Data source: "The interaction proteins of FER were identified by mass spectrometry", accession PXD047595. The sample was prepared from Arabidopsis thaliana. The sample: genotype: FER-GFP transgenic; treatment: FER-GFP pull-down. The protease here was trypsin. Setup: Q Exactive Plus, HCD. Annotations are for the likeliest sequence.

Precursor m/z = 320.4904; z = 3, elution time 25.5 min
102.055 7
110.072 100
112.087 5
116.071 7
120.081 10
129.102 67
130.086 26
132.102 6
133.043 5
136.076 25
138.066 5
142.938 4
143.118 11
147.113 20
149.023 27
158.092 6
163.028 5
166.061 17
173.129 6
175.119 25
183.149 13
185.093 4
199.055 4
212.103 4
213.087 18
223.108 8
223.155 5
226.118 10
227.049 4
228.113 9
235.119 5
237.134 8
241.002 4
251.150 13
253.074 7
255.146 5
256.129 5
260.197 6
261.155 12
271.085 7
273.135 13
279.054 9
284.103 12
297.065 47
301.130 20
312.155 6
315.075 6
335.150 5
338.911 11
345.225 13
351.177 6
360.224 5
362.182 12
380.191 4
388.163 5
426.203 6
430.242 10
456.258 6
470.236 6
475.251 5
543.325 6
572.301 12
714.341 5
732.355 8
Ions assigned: 147.113 y1, 261.155 y2, 360.224 y3, 475.251 y4, 572.301 y5, 388.163 b3, 129.102 y1-H2O, 130.086 y1-NH3, 223.108 a2, 312.155 internal PDV, 110.072 immonium H, 136.076 immonium Y
Peptide matches: {"SYHPDVNK": 0.98}
Mods: none; Molecular formula: C42H62N12O14; Theoretical neutral mass: 958.4508 Da; Precursor error: -1.5 ppm; Matched intensity: 38%; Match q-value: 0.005; Precursor neutral mass: 958.449 Da